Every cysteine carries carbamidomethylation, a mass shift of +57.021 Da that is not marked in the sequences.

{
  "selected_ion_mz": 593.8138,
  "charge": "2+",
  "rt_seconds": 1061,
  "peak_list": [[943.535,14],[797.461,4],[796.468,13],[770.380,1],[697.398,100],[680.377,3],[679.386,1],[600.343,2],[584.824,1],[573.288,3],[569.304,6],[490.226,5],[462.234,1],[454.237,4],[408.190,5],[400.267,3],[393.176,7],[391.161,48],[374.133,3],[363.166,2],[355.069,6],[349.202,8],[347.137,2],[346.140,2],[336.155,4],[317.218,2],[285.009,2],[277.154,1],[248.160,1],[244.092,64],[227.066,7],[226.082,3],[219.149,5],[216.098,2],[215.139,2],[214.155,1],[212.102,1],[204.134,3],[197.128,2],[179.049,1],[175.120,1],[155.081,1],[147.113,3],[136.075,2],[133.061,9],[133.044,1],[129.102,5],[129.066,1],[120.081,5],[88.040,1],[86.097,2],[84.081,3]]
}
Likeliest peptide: DQFVPAERPK
Reliability: confident
Alternative assignments: none
Mods: none | Elemental formula: C53H83N15O16 | Calculated mass: 1185.6142 Da | Error: -1.0 ppm | Intensity explained: 79% | Protein: Uncharacterized protein (NEZAVI_LOCUS3782, A0A9P0H2R7) | Observed mass: 1185.613 Da | Residues whose order the peaks leave open: D1-Q2, A6-E7, R8-P9
Peak annotations: y6 (697.398); b2 (244.092); b3 (391.161); y8 (943.535); y7 (796.468); y6++ (349.202); b2-NH3 (227.066); y1-H2O (129.102); imm. F (120.081); b4 (490.226); internal PAER (454.237); b3-NH3 (374.133); imm. K-NH3 (84.081); y1 (147.113); b2-H2O (226.082); y6-NH3 (680.377); y3 (400.267); y5 (600.343); a2 (216.098); a3 (363.166); internal VP (197.128); a1 (88.040); a4 (462.234); y6-H2O (679.386)

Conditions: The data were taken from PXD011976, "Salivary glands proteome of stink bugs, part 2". The origin of the sample is Nezara viridula. Sample details: material: salivary glands; sex and stage: mature female; extract: soluble protein extract, trypsin digest. Digest: trypsin. Instrument of acquisition: Q Exactive Plus.